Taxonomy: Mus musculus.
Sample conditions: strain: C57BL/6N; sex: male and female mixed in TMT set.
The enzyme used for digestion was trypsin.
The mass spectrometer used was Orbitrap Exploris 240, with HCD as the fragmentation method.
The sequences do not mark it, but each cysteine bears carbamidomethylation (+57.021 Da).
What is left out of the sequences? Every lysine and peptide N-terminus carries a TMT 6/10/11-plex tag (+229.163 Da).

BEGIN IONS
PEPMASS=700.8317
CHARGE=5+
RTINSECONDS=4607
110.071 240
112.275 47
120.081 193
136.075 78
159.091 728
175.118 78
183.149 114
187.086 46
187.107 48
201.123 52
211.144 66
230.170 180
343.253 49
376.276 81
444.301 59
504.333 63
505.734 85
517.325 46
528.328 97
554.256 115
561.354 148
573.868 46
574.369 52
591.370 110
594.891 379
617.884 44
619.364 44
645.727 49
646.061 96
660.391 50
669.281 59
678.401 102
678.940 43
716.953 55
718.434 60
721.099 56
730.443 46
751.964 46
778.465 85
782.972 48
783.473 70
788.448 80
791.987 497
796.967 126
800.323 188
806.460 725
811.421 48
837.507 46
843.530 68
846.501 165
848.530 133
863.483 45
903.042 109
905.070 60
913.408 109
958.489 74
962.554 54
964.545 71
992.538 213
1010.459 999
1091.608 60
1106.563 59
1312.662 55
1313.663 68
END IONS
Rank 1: FLEVIKPFCVILPEIQKPERK
Confidence in the match: 0.99
Modifications: only the fixed ones; Elemental formula: C154[13C]16H279N33[15N]4O38S; Monoisotopic mass: 3499.1176 Da; Mass error: +1.3 ppm; Protein match: Protein transport protein Sec61 subunit alpha isoform 1 (Sec61a1, P61620); Position in protein: 5-25; Species: Mus musculus
Peak assignments:
  376.276 y_1
  678.940 y_7++
  791.987 y_9++
  528.328 y_9+++
  848.530 y_10++
  905.070 y_11++
  619.364 b_3
  718.434 b_4
  594.891 b_6++
  716.953 b_8++
  796.967 b_9++
  846.501 b_10++
  903.042 b_11++
  783.473 y_9-NH3++
  788.448 b_9-NH3++
  591.370 a_3
  120.081 imm(F)
  230.170 intact tag
Apparently also in the isolation window: ITFSQWVPLMDESYR/3 at m/z 701.03, with y_1 175.118, b_2 444.301, y_4 554.256, y_5 669.281, b_4 678.401, y_6 800.323, b_5 806.460, y_7 913.408, b_6 992.538, y_8 1010.459, b_7 1091.608